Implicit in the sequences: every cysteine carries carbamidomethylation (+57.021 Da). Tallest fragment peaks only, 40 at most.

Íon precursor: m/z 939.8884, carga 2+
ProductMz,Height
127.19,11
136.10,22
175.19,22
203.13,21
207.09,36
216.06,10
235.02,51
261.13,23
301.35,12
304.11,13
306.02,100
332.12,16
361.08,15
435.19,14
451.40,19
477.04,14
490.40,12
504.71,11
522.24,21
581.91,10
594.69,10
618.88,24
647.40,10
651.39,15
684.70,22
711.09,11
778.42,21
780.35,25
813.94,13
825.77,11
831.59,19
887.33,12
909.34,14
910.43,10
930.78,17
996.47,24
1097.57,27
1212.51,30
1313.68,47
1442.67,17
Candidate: AYAMETDTSEEEAFER (prob. 99%)
Modifications: none; Elemental formula: C78H115N19O33S; Calculated mass: 1877.7625 Da; Matched intensity: 65%; Bond coverage: 14 of 15; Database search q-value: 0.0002; From protein: DUF5076 domain-containing protein (KEC54_15660, A0AAX3WBI4); Order not shown by the fragments: A1-Y2
Ions assigned:
Y immonium: 136.10
y1: 175.19
a2: 207.09
b2: 235.02
y2: 304.11
b3: 306.02
y3: 451.40
y4: 522.24
y5: 651.39
y13-H2O++: 778.42
y6: 780.35
y14-H2O++: 813.94
y7: 909.34
y7 iso1: 910.43
precursor-H2O++: 930.78
y8: 996.47
y9: 1097.57
y10: 1212.51
y11: 1313.68
y12: 1442.67

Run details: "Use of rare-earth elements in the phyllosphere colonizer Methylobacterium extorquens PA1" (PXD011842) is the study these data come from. The biological source of the sample is Methylorubrum extorquens PA1. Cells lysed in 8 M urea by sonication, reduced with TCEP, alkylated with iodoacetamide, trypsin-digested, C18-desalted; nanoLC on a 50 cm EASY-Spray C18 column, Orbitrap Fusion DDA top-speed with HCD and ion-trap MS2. Experimental condition: strain: PA1; material: bacterial cells. Peptides were produced with trypsin as the protease. Setup: Orbitrap Fusion, HCD. Fragment m/z values are accurate only to about 0.5.